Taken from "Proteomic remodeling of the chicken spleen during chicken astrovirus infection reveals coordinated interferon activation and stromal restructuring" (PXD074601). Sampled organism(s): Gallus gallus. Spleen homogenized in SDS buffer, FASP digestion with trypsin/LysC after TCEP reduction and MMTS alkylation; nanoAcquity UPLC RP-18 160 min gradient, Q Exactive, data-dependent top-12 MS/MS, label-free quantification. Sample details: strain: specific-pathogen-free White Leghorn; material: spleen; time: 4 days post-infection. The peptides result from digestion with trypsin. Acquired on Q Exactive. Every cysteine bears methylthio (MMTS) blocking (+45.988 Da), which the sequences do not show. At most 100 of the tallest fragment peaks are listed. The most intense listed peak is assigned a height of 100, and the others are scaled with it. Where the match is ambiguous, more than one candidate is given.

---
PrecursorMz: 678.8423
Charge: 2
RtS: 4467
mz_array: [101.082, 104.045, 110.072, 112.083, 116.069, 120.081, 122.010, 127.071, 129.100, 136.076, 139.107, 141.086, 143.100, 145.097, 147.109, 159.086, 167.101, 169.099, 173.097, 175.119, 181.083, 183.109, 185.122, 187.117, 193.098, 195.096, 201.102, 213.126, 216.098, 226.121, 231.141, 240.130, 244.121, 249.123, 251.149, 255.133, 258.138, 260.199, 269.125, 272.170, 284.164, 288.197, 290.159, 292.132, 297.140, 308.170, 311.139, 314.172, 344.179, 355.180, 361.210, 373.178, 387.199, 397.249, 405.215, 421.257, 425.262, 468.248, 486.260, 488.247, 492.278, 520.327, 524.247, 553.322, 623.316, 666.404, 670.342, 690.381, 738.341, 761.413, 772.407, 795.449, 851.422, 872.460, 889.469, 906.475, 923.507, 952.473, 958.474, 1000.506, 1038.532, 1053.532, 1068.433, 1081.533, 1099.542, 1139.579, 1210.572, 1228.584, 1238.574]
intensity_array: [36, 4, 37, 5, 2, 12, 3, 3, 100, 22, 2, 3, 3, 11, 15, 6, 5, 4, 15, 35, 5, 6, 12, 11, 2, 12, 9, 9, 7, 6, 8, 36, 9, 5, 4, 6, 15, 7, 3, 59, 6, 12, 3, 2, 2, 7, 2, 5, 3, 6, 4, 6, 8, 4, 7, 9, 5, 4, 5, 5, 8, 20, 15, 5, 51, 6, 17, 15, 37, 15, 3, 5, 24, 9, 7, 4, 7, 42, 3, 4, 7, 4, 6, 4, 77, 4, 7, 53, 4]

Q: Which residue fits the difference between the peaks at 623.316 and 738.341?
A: The residue mass of aspartate (D) is 115.027, which matches the gap of 115.025.

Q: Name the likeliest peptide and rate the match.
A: KEFTIDVGYER
ID confidence: very strong, 99%
Lower-ranked matches: none

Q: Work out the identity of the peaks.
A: 1099.542 y9, 1228.584 y10, 623.316 y5, 952.473 y8, 738.341 y6, 175.119 y1, 851.422 y7, 136.076 imm(Y), 524.247 y4, 120.081 imm(F), 872.460 b8-H2O, 387.199 b3-H2O, 1210.572 y10-H2O, 405.215 b3, 488.247 b4-H2O, 249.123 FT internal, 1081.533 y9-H2O, 1053.532 b9
Further peaks fit a co-eluting peptide: HGLLVPSSTTDQELQHIR (3+), giving 308.170 b3, 421.257 b4, 425.262 y3, 520.327 b5, 553.322 y4, 666.404 y5, 795.449 y6, 923.507 y7, 1038.532 y8, 1139.579 y9